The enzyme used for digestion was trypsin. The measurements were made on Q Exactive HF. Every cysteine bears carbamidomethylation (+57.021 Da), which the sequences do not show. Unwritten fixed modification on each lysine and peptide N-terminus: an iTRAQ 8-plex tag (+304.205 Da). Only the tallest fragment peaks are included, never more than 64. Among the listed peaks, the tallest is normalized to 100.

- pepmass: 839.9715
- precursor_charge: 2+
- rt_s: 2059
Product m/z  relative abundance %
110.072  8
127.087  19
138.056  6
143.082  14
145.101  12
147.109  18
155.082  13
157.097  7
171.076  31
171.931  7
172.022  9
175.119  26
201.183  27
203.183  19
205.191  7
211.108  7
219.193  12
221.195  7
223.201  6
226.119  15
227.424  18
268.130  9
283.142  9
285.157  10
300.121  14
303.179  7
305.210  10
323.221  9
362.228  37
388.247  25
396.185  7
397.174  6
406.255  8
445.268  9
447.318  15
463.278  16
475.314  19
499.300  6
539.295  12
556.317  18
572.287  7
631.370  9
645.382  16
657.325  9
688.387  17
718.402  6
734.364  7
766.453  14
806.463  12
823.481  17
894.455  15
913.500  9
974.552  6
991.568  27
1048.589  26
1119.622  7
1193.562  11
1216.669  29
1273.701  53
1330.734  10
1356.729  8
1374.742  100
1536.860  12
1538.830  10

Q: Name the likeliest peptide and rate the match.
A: TGPAGPAGPIGPVGAR 90%

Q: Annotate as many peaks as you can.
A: y1+ at 175.119; int(GPA) at 226.119; y3+ at 303.179; cleaved tag at 305.210; b1+ at 406.255; b2-H2O+ at 445.268; b2+ at 463.278; y5+ at 499.300; y6-NH3+ at 539.295; y6+ at 556.317; b4+ at 631.370; b5+ at 688.387; y8+ at 766.453; y9-NH3+ at 806.463; y9+ at 823.481; b8+ at 913.500; y11-NH3+ at 974.552; y11+ at 991.568; y12+ at 1048.589; y13+ at 1119.622; y14+ at 1216.669; y15+ at 1273.701

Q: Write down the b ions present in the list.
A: b1, b2, b4, b5 and b8.

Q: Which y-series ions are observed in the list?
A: y1, y3, y5, y6, y8, y9, y11, y12, y13, y14 and y15.